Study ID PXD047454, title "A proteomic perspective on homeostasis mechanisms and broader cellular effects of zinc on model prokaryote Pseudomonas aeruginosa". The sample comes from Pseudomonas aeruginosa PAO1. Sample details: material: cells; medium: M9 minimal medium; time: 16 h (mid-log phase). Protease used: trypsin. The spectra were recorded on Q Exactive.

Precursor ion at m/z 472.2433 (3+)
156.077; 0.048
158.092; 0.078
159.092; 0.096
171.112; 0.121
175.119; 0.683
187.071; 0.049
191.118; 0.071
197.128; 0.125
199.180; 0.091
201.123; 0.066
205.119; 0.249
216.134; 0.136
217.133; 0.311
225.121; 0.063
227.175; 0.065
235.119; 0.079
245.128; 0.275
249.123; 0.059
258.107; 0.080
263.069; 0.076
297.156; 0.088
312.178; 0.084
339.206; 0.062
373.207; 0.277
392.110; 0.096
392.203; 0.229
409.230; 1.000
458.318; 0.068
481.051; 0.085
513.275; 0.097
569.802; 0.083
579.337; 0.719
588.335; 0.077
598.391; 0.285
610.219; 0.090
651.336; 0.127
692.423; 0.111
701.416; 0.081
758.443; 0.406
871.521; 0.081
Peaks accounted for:
y1 +R	175.119
y2 +H	312.178
y3 +P	409.230
y3^2+	205.119
y5 +GI	579.337
y6 +I	692.423
b5	610.219
y1-17	158.092
y3-17	392.203
a2	191.118
int(IG)	171.112
int(AD)	187.071
int(LI-28)	199.180
int(LI)	227.175
int(PH)	235.119
int(DM[+15.9949])	263.069
int(DM[+15.9949]E)	392.110
Plausible peptides: {"FADM[+15.9949]ELIGIPHR": "low", "FADM[+15.9949]ELLGIPHR": "low"}
Precursor neutral mass: 1413.708 Da